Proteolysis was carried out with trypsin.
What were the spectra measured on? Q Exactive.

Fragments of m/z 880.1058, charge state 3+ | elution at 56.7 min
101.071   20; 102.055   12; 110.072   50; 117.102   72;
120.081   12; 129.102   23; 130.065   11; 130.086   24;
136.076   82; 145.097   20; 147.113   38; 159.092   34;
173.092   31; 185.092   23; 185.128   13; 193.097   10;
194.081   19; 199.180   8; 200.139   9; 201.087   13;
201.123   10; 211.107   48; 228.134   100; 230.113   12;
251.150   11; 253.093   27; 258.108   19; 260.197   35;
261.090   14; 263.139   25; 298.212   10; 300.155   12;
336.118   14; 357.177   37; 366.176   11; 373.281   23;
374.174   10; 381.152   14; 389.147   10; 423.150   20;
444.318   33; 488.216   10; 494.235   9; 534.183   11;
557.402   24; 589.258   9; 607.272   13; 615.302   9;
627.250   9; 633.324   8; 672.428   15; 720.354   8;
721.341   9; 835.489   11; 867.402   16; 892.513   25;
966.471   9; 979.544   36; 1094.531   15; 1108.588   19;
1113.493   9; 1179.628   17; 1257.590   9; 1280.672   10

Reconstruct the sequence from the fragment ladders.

Precursor m/z = 880.1058, charge = 3+, neutral mass = 2637.296 Da.

From a start of water plus a proton (19.018), the y ions read from the C-terminal end:
y1 147.113: +128.095 = K
y2 260.197: +113.084 = L/I
y3 373.281: +113.084 = L/I
y4 444.318: +71.037 = A
y5 557.402: +113.084 = L/I
y6 672.428: +115.026 = D
y7 835.489: +163.061 = Y
y8 892.513: +57.024 = G
y9 979.544: +87.031 = S
y10 1108.588: +129.044 = E
y11 1179.628: +71.040 = A
y12 1280.672: +101.044 = T
The gap from the last y ion to the whole peptide (MH+) is 1357.63, which corresponds to an open gap

Take a proton (1.007) as the start and read the b series from the N-terminus:
b2 228.134: +227.127 = tentatively A + R, or L/I + N, or Q + V, order unknown
b3 357.177: +129.043 = E
b4 488.216: +131.039 = M
b(n) 966.471: +478.255 = an open gap
b(n) 1094.531: +128.060 = Q
b(n) 1257.590: +163.059 = Y

From b 1257.590, y 1280.672 and the neutral mass: 101.05 = T

Together the steps give (227.127 Da)EM(478.255 Da)QYTTAESGYDLALLK, with each open stretch written as its mass. L stands for leucine or isoleucine, which have the same mass.

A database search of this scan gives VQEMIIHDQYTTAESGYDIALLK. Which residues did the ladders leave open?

Gap 227.127 -> VQ (227.127)
Gap 478.255 -> IIHD (478.254)
Total: 2637.300 Da calculated, 2637.296 Da from the precursor.

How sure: 0.99
Matched peaks: 228.134 (b2), 136.076 (Y immonium), 110.072 (H immonium), 211.107 (b2-NH3), 147.113 (y1), 357.177 (b3), 979.544 (y9), 260.197 (y2), 444.318 (y4), 173.092 (internal TA), 253.093 (internal HD), 892.513 (y8), 130.086 (y1-NH3), 557.402 (y5), 129.102 (y1-H2O), 373.281 (y3), 423.150 (internal SGYD), 145.097 (internal TA-CO), 101.071 (Q immonium), 258.108 (internal QE), 1108.588 (y10), 1179.628 (y11), 672.428 (y6), 1094.531 (b9), 381.152 (internal HDQ), 261.090 (internal EM), 336.118 (internal GYD), 201.087 (internal AE), 185.128 (internal IA), 102.055 (E immonium), 300.155 (internal DIA), 230.113 (internal QE-CO), 251.150 (internal IH), 366.176 (internal IHD), 835.489 (y7), 374.174 (internal EMI), 298.212 (internal IAL), 1280.672 (y12), 488.216 (b4), 389.147 (internal QEM), 966.471 (b8), 721.341 (b12-H2O++), 494.235 (internal IHDQ), 200.139 (a2), 1257.590 (b10)